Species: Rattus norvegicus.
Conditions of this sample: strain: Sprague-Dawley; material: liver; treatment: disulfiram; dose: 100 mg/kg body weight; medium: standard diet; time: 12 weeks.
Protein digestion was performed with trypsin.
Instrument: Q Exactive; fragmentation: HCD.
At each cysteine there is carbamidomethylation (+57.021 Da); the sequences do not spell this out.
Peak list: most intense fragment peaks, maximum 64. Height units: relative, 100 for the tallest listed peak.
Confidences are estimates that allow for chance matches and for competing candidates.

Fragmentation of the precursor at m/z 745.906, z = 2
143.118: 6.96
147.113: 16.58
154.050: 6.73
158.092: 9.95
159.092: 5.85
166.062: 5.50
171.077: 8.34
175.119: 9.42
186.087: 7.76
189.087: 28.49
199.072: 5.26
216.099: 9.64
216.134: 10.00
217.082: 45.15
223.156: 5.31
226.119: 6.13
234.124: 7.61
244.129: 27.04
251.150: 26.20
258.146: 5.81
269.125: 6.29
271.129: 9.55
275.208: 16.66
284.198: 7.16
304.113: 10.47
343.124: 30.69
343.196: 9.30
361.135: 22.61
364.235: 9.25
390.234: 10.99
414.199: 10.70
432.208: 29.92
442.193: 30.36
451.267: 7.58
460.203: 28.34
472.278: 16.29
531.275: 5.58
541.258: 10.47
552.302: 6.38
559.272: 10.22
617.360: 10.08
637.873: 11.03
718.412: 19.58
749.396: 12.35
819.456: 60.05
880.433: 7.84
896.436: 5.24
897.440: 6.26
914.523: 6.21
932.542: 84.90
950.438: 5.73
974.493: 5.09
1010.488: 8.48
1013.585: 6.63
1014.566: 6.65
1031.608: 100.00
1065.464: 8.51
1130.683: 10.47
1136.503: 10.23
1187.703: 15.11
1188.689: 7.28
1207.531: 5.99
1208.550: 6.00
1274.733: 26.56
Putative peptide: SESGVVLTTNLDKK
Chance of being right: 99%
Molecular formula: C63H111N17O24
Monoisotopic mass: 1489.7988 Da
Cleavages seen: 11 of 13
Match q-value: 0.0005
From protein: Carboxylesterase 1C (Ces1c, P10959)
Protein's organism: Rattus norvegicus
Neutral mass: 1489.797 Da
Residues the ladder does not order: S1-E2, N10-L11
Assignments:
- 147.113: y1
- 275.208: y2
- 390.234: y3
- 617.360: y5
- 718.412: y6
- 819.456: y7
- 932.542: y8
- 1031.608: y9
- 1130.683: y10
- 1187.703: y11
- 1274.733: y12
- 637.873: y12²⁺
- 217.082: b2
- 304.113: b3
- 361.135: b4
- 460.203: b5
- 559.272: b6
- 914.523: y8-H2O
- 199.072: b2-H2O
- 343.124: b4-H2O
- 442.193: b5-H2O
- 541.258: b6-H2O
- 189.087: a2
- 432.208: a5
- 531.275: a6
- 216.099: int(TN)
- 216.134: int(DK-CO)
- 244.129: int(DK)
- 343.196: int(SGVV)